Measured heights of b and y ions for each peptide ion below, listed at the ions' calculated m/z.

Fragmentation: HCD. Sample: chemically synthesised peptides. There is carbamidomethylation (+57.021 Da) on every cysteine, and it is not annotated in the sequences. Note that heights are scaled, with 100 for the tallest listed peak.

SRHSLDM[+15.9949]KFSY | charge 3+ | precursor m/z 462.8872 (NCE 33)
[
- peak(182.081, 100) (y1)
- peak(191.103, 29) (b3 2+)
- peak(234.619, 52) (b4 2+)
- peak(244.140, 33) (b2)
- peak(269.113, 44) (y2)
- peak(291.161, 16) (b5 2+)
- peak(348.675, 62) (b6 2+)
- peak(381.199, 85) (b3)
- peak(416.182, 5) (y3)
- peak(422.193, 17) (b7 2+)
- peak(468.231, 88) (b4)
- peak(486.240, 23) (b8 2+)
- peak(544.277, 20) (y4)
- peak(559.774, 14) (b9 2+)
- peak(581.315, 16) (b5)
- peak(603.290, 9) (b10 2+)
- peak(691.312, 10) (y5)
- peak(696.342, 40) (b6)
- peak(806.339, 14) (y6)
- peak(843.378, 14) (b7)
- peak(971.473, 2) (b8)
- peak(1006.455, 1) (y8)
]

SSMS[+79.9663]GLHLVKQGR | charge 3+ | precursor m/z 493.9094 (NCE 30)
[
- peak(175.071, 75) (b2)
- peak(175.119, 14) (y1)
- peak(232.140, 15) (y2)
- peak(244.651, 9) (y4 2+)
- peak(294.185, 7) (y5 2+)
- peak(350.727, 15) (y6 2+)
- peak(360.199, 30) (y3)
- peak(419.256, 88) (y7 2+)
- peak(475.798, 13) (y8 2+)
- peak(488.294, 67) (y4)
- peak(504.309, 60) (y9 2+)
- peak(587.362, 77) (y5)
- peak(587.808, 100) (y10 2+)
- peak(696.844, 15) (y12 2+)
- peak(700.446, 58) (y6)
- peak(837.505, 24) (y7)
]

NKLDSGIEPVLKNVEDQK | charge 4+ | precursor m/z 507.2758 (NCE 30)
[
- peak(147.113, 17) (y1)
- peak(275.171, 15) (y2)
- peak(356.229, 6) (b3)
- peak(390.198, 5) (y3)
- peak(390.556, 20) (y10 3+)
- peak(430.727, 4) (y7 2+)
- peak(471.256, 5) (b4)
- peak(487.269, 11) (y8 2+)
- peak(519.241, 7) (y4)
- peak(536.803, 5) (y9 2+)
- peak(585.330, 100) (y10 2+)
- peak(595.319, 3) (y16 3+)
- peak(615.310, 47) (b6)
- peak(618.309, 4) (y5)
- peak(638.018, 7) (y17 3+)
- peak(647.872, 3) (b12 2+)
- peak(649.851, 8) (y11 2+)
- peak(728.394, 36) (b7)
- peak(732.352, 11) (y6)
- peak(734.904, 6) (y13 2+)
- peak(778.420, 5) (y14 2+)
- peak(857.436, 9) (b8)
- peak(860.447, 11) (y7)
- peak(973.531, 10) (y8)
]

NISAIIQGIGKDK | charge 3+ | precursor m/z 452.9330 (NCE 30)
[
- peak(147.113, 12) (y1)
- peak(228.134, 31) (b2)
- peak(262.140, 14) (y2)
- peak(309.184, 4) (y6 2+)
- peak(315.166, 2) (b3)
- peak(373.214, 8) (y7 2+)
- peak(386.203, 7) (b4)
- peak(390.235, 5) (y3)
- peak(429.756, 42) (y8 2+)
- peak(447.256, 49) (y4)
- peak(486.298, 36) (y9 2+)
- peak(499.287, 6) (b5)
- peak(521.816, 16) (y10 2+)
- peak(560.340, 11) (y5)
- peak(565.332, 68) (y11 2+)
- peak(617.362, 100) (y6)
- peak(621.874, 2) (y12 2+)
- peak(745.420, 45) (y7)
- peak(858.504, 78) (y8)
- peak(971.588, 13) (y9)
]

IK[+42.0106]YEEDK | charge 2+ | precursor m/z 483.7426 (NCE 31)
[
- peak(147.113, 12) (y1)
- peak(262.140, 28) (y2)
- peak(284.197, 32) (b2)
- peak(391.182, 17) (y3)
- peak(427.201, 13) (y6 2+)
- peak(447.260, 4) (b3)
- peak(520.225, 18) (y4)
- peak(576.303, 2) (b4)
- peak(683.288, 100) (y5)
- peak(853.394, 69) (y6)
]

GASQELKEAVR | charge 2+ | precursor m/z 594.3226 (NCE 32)
[
- peak(129.066, 24) (b2)
- peak(175.119, 34) (y1)
- peak(216.098, 39) (b3)
- peak(274.187, 8) (y2)
- peak(301.685, 2) (y5 2+)
- peak(344.156, 6) (b4)
- peak(345.224, 31) (y3)
- peak(358.227, 4) (y6 2+)
- peak(422.214, 1) (b8 2+)
- peak(422.748, 3) (y7 2+)
- peak(473.199, 14) (b5)
- peak(474.267, 54) (y4)
- peak(486.777, 18) (y8 2+)
- peak(530.293, 100) (y9 2+)
- peak(565.812, 20) (y10 2+)
- peak(602.362, 77) (y5)
- peak(715.446, 76) (y6)
- peak(843.421, 7) (b8)
- peak(844.489, 74) (y7)
- peak(914.458, 4) (b9)
- peak(972.547, 17) (y8)
- peak(1013.526, 5) (b10)
- peak(1059.579, 15) (y9)
]

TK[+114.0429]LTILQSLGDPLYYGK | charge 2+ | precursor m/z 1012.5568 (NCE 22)
[
- peak(147.113, 3) (y1)
- peak(204.134, 24) (y2)
- peak(344.193, 35) (b2)
- peak(367.198, 50) (y3)
- peak(457.277, 45) (b3)
- peak(530.261, 17) (y4)
- peak(558.325, 24) (b4)
- peak(671.409, 61) (b5)
- peak(740.398, 100) (y6)
- peak(784.493, 53) (b6)
- peak(855.425, 18) (y7)
- peak(912.446, 48) (y8)
- peak(939.504, 7) (b16 2+)
- peak(962.033, 6) (y16 2+)
- peak(999.583, 19) (b8)
- peak(1025.530, 23) (y9)
- peak(1112.562, 61) (y10)
- peak(1169.689, 11) (b10)
- peak(1240.621, 45) (y11)
- peak(1284.716, 50) (b11)
- peak(1353.705, 67) (y12)
- peak(1466.789, 15) (y13)
- peak(1494.853, 10) (b13)
- peak(1567.837, 29) (y14)
- peak(1657.916, 15) (b14)
- peak(1680.921, 22) (y15)
]

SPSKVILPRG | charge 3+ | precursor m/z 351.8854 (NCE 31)
[
- peak(165.100, 4) (y3 2+)
- peak(185.092, 8) (b2)
- peak(232.140, 3) (y2)
- peak(272.124, 2) (b3)
- peak(329.193, 100) (y3)
- peak(391.766, 3) (y7 2+)
- peak(400.219, 5) (b4)
- peak(435.282, 3) (y8 2+)
- peak(442.277, 40) (y4)
- peak(483.808, 4) (y9 2+)
- peak(499.287, 13) (b5)
- peak(555.361, 32) (y5)
- peak(612.372, 8) (b6)
- peak(654.430, 25) (y6)
- peak(782.525, 3) (y7)
- peak(869.557, 5) (y8)
]

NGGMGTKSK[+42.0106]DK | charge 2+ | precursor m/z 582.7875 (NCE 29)
[
- peak(147.113, 34) (y1)
- peak(172.072, 30) (b2)
- peak(229.093, 53) (b3)
- peak(262.140, 8) (y2)
- peak(432.245, 6) (y3)
- peak(468.745, 18) (y8 2+)
- peak(497.255, 45) (y9 2+)
- peak(519.277, 26) (y4)
- peak(525.766, 100) (y10 2+)
- peak(647.372, 11) (y5)
- peak(748.420, 19) (y6)
- peak(805.441, 66) (y7)
- peak(936.482, 28) (y8)
- peak(993.503, 7) (y9)
- peak(1018.462, 18) (b10)
]

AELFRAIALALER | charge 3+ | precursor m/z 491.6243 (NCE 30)
[
- peak(175.119, 7) (y1)
- peak(201.087, 19) (b2)
- peak(301.187, 1) (y5 2+)
- peak(304.162, 5) (y2)
- peak(309.174, 1) (b5 2+)
- peak(314.171, 2) (b3)
- peak(344.692, 3) (b6 2+)
- peak(417.246, 17) (y3)
- peak(436.753, 2) (b8 2+)
- peak(488.283, 33) (y4)
- peak(506.817, 3) (y9 2+)
- peak(580.351, 26) (y10 2+)
- peak(601.367, 16) (y5)
- peak(617.341, 4) (b5)
- peak(636.893, 100) (y11 2+)
- peak(672.404, 25) (y6)
- peak(688.378, 10) (b6)
- peak(701.414, 18) (y12 2+)
- peak(785.488, 3) (y7)
- peak(801.462, 6) (b7)
- peak(856.525, 3) (y8)
- peak(872.499, 16) (b8)
- peak(985.583, 3) (b9)
- peak(1056.620, 1) (b10)
]

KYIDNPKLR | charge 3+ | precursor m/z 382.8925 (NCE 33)
[
- peak(175.119, 27) (y1)
- peak(257.179, 23) (y4 2+)
- peak(288.203, 38) (y2)
- peak(292.166, 2) (b2)
- peak(314.200, 10) (y5 2+)
- peak(371.714, 12) (y6 2+)
- peak(405.250, 4) (b3)
- peak(416.298, 29) (y3)
- peak(428.256, 22) (y7 2+)
- peak(509.788, 17) (y8 2+)
- peak(513.351, 80) (y4)
- peak(520.277, 4) (b4)
- peak(627.394, 47) (y5)
- peak(634.320, 2) (b5)
- peak(742.421, 100) (y6)
- peak(855.505, 16) (y7)
]

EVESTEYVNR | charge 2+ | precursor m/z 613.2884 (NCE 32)
[
- peak(175.119, 13) (y1)
- peak(229.118, 28) (b2)
- peak(289.162, 26) (y2)
- peak(358.161, 6) (b3)
- peak(388.230, 31) (y3)
- peak(551.294, 77) (y4)
- peak(680.336, 59) (y5)
- peak(781.384, 53) (y6)
- peak(868.416, 97) (y7)
- peak(997.458, 100) (y8)
- peak(1096.527, 2) (y9)
]

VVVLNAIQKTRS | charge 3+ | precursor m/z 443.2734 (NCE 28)
[
- peak(106.050, 3) (y1)
- peak(199.144, 32) (b2)
- peak(262.151, 1) (y2)
- peak(298.213, 2) (b3)
- peak(363.199, 5) (y3)
- peak(366.722, 2) (y6 2+)
- peak(402.240, 4) (y7 2+)
- peak(459.262, 23) (y8 2+)
- peak(491.294, 5) (y4)
- peak(515.804, 37) (y9 2+)
- peak(565.338, 100) (y10 2+)
- peak(614.872, 17) (y11 2+)
- peak(619.352, 11) (y5)
- peak(732.436, 6) (y6)
- peak(803.473, 4) (y7)
- peak(917.516, 8) (y8)
- peak(1030.600, 2) (y9)
]

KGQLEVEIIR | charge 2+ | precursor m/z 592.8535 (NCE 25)
[
- peak(175.119, 30) (y1)
- peak(186.124, 11) (b2)
- peak(288.203, 6) (y2)
- peak(314.182, 14) (b3)
- peak(401.287, 21) (y3)
- peak(427.266, 16) (b4)
- peak(449.256, 2) (b8 2+)
- peak(500.295, 5) (y8 2+)
- peak(528.806, 2) (y9 2+)
- peak(530.330, 17) (y4)
- peak(556.309, 13) (b5)
- peak(629.398, 38) (y5)
- peak(655.377, 8) (b6)
- peak(758.441, 46) (y6)
- peak(784.420, 14) (b7)
- peak(871.525, 40) (y7)
- peak(897.504, 10) (b8)
- peak(999.583, 17) (y8)
- peak(1010.588, 16) (b9)
- peak(1056.605, 100) (y9)
]